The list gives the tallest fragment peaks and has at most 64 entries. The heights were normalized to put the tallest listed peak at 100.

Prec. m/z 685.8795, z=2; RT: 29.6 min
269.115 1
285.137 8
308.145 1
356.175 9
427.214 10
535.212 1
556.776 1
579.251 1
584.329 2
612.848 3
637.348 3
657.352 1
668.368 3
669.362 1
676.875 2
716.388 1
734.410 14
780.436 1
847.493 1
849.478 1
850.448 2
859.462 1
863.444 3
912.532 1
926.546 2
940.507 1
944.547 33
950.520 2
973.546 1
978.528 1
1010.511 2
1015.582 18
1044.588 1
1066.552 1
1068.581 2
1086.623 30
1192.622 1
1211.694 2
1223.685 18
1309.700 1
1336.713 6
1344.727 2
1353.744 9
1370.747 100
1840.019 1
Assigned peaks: 847.493 y7; 944.547 y8 +P; 1015.582 y9 +A; 1086.623 y10 +A; 1223.685 y11 +H; 285.137 b2 +FH; 356.175 b3 +A; 427.214 b4 +A; 637.348 b6 +PL; 734.410 b7 +P; 863.444 b8 +E; 1010.511 b9 +F; 926.546 y8-18; 716.388 b7-18; 676.875 parent-18^2; 1370.747 parent
Top hit: FHAAPLPEFTLK - firm, 99%
Calculated monoisotopic mass: 1369.7394 Da
Error: +3.7 ppm
Share of listed intensity explained: 82%
Neutral mass: 1369.744 Da

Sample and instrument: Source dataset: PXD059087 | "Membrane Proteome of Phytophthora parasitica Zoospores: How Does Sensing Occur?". Organism of origin: Phytophthora nicotianae. Sample details: material: zoospore flagella membrane fraction; time: zoospore stage; medium: V8 liquid medium, then 2% water agar for 7 days, zoospores released in water; extract: membrane-enriched (Mem-PER), SDS-PAGE gel band in-gel tryptic digest. Protease used: trypsin. The instrument in this experiment was timsTOF Pro.